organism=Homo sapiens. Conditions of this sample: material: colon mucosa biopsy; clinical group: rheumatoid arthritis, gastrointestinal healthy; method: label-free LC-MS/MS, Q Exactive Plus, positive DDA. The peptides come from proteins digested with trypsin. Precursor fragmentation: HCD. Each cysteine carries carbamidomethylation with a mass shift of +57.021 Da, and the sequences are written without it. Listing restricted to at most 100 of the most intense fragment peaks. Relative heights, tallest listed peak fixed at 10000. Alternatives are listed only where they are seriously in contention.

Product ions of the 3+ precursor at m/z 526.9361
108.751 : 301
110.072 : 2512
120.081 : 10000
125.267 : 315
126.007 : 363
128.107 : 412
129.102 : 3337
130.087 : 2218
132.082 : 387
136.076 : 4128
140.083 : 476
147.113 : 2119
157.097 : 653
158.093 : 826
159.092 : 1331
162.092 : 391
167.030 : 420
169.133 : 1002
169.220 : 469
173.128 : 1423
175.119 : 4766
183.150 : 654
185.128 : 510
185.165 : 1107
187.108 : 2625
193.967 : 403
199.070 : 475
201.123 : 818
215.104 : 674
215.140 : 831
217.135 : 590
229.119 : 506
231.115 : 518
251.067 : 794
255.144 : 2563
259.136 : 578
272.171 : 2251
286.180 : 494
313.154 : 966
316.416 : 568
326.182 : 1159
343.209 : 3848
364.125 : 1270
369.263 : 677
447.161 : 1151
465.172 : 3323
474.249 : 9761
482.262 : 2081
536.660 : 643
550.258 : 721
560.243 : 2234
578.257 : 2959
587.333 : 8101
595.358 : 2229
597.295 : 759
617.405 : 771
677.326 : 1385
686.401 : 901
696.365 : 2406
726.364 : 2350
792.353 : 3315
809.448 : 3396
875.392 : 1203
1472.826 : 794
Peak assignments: 474.249 y4+, 587.333 y5+, 175.119 y1+, 343.209 y3+, 465.172 b4+, 792.353 b7+, 578.257 b5+, 187.108 int(VD-CO), 255.144 y2-NH3+, 110.072 imm. H, 272.171 y2+, 560.243 b5-H2O+, 173.128 int(TV-CO), 677.326 b6+, 364.125 b3+, 875.392 b8-H2O+, 326.182 y3-NH3+, 447.161 b4-H2O+, 686.401 y6+, 215.140 int(TI), 158.093 y1-NH3+, 201.123 int(TV), 550.258 a5+, 215.104 int(VD), 199.070 a2+
Sequence: (pyro)-QDHTIVDTVLMAPR
Match probability: 99%
Precursor mass error: -0.4 ppm; Backbone bonds with an ion: 11 of 13; Taxon: Homo sapiens